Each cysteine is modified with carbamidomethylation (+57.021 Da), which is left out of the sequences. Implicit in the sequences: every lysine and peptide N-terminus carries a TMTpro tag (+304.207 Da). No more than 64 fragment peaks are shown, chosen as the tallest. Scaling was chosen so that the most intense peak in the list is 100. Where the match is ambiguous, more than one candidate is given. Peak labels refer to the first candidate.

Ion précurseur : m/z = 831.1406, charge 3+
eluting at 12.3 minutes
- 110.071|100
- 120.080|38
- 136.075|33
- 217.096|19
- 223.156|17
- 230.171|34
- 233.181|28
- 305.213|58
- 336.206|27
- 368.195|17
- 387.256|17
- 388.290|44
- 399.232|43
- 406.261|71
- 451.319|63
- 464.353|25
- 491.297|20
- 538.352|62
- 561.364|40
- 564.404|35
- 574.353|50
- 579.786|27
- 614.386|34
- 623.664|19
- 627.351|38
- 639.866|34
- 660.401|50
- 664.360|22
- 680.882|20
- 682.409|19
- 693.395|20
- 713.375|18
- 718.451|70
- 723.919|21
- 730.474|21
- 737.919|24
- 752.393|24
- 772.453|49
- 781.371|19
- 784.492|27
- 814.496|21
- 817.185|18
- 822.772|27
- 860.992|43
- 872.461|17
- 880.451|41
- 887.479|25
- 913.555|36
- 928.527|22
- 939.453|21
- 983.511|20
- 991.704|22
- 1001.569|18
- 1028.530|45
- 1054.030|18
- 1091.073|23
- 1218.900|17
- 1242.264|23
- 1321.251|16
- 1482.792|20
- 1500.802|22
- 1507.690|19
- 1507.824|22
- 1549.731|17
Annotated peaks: 451.319 y1, 614.386 y2, 772.453 y4, 887.479 y5, 406.261 b1, 574.353 b3, 784.492 b5, 680.882 b10-H2O^2+, 737.919 b11-NH3^2+, 110.071 Imm-H, 136.075 Imm-Y, 305.213 intact tag
ID: TPAPLQHLDTLLDGTYK (90%)
Molecular formula: C101[13C]14H185N23[15N]4O33
Monoisotopic mass: 2490.3979 Da
Precursor error: +0.8 ppm
Share of listed intensity explained: 28%
Backbone bonds with an ion: 7 of 16
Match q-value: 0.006
Residues whose order the peaks leave open: P2-A3, P4-L5, Q6-L12, G14-T15

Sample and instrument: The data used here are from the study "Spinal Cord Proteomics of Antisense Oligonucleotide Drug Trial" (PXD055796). Taxonomy: Homo sapiens. Sample details: run type: fraction series; material: spinal cord tissue; extract: high-pH reversed-phase peptide fraction; fraction: 06. Digestion enzyme: trypsin. Spectra were acquired by HCD fragmentation; the instrument was Orbitrap Astral.